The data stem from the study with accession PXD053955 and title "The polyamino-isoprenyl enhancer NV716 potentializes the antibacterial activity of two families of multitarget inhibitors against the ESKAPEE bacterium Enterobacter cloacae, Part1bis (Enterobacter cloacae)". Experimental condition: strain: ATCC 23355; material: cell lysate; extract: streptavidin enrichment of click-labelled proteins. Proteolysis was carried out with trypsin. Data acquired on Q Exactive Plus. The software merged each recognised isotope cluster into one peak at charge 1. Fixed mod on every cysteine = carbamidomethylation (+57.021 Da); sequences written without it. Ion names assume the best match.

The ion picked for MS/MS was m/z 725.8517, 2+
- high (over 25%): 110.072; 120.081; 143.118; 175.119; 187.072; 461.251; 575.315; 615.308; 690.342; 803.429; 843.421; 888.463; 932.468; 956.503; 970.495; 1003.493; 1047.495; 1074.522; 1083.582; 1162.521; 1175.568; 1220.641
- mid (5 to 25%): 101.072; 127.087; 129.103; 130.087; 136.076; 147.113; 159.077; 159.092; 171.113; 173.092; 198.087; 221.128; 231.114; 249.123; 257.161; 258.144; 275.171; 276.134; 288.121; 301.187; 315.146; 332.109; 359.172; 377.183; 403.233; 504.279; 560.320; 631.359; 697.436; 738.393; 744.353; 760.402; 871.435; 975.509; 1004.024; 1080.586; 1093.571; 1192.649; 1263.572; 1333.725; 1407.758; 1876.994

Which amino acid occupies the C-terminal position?
K, lysine.

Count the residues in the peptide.
Residues: 13.

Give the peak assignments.
120.081: imm. F
690.342: y12^2
1003.493: y8
461.251: y3
1074.522: y9
1175.568: y10
888.463: y7
631.359: y5
147.113: y1
560.320: y4
760.402: y6
275.171: y2
276.134: b3
129.103: y1-H2O
359.172: b4-H2O
258.144: y2-NH3
871.435: y7-NH3
377.183: b4
288.121: TAD internal
130.087: y1-NH3
159.092: imm. W
101.072: a2
257.161: y2-H2O

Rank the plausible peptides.
AGFTADQEAVWQK
Assignment confidence: confident

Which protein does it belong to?
Selenocysteine-specific elongation factor (selB, A0A7H8UBV5), residues 485 to 497.